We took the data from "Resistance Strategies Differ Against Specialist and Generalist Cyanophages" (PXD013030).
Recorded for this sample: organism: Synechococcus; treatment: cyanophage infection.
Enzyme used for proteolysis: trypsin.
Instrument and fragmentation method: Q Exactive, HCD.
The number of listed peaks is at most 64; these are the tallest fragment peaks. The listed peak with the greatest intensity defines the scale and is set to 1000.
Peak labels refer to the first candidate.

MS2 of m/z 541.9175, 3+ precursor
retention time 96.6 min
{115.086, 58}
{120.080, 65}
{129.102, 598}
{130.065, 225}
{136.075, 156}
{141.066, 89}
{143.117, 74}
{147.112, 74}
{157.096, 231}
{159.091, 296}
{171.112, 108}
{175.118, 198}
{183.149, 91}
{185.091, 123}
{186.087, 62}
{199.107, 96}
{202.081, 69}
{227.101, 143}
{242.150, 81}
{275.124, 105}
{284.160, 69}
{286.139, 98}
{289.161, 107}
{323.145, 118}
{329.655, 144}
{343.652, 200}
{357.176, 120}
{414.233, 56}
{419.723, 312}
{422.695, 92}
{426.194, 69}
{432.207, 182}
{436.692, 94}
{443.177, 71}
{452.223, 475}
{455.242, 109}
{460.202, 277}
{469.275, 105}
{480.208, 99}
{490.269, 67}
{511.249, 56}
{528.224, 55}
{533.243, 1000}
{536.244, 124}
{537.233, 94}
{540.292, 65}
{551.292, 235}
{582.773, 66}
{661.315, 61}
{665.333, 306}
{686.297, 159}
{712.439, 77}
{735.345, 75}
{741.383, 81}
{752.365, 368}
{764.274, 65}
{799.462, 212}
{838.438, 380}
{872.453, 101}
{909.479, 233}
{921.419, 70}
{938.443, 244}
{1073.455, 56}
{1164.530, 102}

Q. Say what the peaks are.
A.
m/z 175.118: y1 +R
m/z 289.161: y2 +N
m/z 452.223: y3 +Y
m/z 551.292: y4 +V
m/z 665.333: y5 +N
m/z 752.365: y6 +S
m/z 938.443: y7 +W
m/z 1164.530: y9 +PE
m/z 582.773: y9(2+)
m/z 186.087: b2 +AN
m/z 323.145: b3 +H
m/z 460.202: b4 +H
m/z 686.297: b6 +PE
m/z 343.652: b6(2+)
m/z 436.692: b7(2+) +W
m/z 480.208: b8(2+) +S
m/z 1073.455: b9 +N
m/z 537.233: b9(2+)
m/z 735.345: y6-NH3
m/z 921.419: y7-NH3
m/z 443.177: b4-NH3
m/z 528.224: b9-H2O(2+)
m/z 432.207: a4
m/z 536.244: precursor-NH3(3+)
m/z 199.107: PE-CO internal
m/z 202.081: SN internal
m/z 227.101: PE internal
m/z 275.124: HH internal
m/z 136.075: Y immonium
m/z 159.091: W immonium

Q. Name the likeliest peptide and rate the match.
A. ANHHPEWSNVYNR, 0.99